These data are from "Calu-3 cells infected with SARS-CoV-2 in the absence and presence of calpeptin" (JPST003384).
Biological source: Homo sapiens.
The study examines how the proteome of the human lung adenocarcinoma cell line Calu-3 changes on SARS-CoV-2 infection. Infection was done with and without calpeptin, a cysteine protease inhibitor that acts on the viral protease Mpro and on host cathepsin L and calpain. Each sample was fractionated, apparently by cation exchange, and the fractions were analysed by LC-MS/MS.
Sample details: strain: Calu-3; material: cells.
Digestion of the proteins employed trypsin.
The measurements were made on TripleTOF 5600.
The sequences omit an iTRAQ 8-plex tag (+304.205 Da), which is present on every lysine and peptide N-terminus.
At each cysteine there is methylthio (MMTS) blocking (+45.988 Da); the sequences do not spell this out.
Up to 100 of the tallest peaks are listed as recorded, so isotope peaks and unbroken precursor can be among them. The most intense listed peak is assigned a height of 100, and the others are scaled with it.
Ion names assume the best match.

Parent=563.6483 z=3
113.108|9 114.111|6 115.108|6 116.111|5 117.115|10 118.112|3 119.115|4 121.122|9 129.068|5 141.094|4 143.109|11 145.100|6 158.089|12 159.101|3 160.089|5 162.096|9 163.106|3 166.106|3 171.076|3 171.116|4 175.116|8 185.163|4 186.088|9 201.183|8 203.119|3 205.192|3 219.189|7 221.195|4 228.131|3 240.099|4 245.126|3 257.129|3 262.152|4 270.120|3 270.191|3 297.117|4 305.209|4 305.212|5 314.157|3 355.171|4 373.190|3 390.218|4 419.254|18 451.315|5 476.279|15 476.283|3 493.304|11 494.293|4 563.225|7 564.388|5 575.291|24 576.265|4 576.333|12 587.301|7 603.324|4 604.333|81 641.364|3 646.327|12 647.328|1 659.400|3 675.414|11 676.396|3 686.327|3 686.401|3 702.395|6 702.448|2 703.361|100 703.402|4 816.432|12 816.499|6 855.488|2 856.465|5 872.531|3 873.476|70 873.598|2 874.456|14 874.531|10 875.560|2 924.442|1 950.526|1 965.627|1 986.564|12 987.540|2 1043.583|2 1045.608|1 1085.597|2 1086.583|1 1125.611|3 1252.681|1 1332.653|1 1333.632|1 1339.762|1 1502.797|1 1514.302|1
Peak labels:
113.108: reporter
114.111: reporter
115.108: reporter
116.111: reporter
117.115: reporter
118.112: reporter
119.115: reporter
121.122: reporter
175.116: y1
186.088: int. GQ
245.126: y2-17
262.152: y2
305.212: whole tag
373.190: y3-17
419.254: b1
476.279: b2
575.291: y5
576.333: a3
587.301: b3-17
604.333: b3
646.327: y6
647.328: y6+i
686.327: y7-17
703.361: y7
816.432: y8
816.499: b5
855.488: b6-18
1085.597: y11
1252.681: y13-18
Proposed peptide: NGQVIGIGAGQQSR
Match confidence: near certain, 99%
PTMs: only the fixed ones
Precursor mass error: -2.5 ppm
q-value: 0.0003
Order taken from the database: V4-I5, G10-Q12